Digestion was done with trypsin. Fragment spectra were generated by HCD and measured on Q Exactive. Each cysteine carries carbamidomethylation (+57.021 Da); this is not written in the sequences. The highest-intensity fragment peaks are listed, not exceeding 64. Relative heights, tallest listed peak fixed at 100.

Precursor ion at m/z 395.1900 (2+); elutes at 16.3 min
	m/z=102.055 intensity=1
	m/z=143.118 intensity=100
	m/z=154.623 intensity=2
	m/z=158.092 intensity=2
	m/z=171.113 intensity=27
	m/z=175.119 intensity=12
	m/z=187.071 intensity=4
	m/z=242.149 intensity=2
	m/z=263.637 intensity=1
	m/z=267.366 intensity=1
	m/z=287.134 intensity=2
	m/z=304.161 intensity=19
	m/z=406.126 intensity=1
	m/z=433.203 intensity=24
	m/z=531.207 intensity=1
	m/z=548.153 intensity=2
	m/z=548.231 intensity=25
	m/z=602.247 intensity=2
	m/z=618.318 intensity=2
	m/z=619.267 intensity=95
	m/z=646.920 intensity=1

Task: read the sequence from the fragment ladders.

The precursor ion (m/z 395.1900, charge 2+) has a neutral mass of 788.365 Da.

Start at 19.018 (water plus a proton) and follow the y series from the C-terminus:
y1 175.119: +156.101 = R
y2 304.161: +129.042 = E
y3 433.203: +129.042 = E
y4 548.231: +115.028 = D
y5 619.267: +71.036 = A
Final y -> MH+: 170.11 = possibly A + V, or G + L/I (order not shown)

b series | from N-terminus | start H+ (1.007):
b2 171.113: +170.106 = possibly A + V, or G + L/I (order not shown)
b3 242.149: +71.036 = A

Reading, N- to C-terminus: [gap 170.106]ADEER (unresolved stretches are given as masses).

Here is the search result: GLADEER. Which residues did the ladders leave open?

The gap of 170.106 is GL, calculated 170.106.
Its calculated mass is 788.366 Da, and the precursor gives 788.365.

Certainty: 99%
Interpreted peaks: y1 at 175.119 | y2 at 304.161 | y3 at 433.203 | y4 at 548.231 | y5 at 619.267 | b2 at 171.113 | b3 at 242.149 | y1-NH3 at 158.092 | y2-NH3 at 287.134 | y4-NH3 at 531.207 | a2 at 143.118 | AD internal at 187.071 | Imm-E at 102.055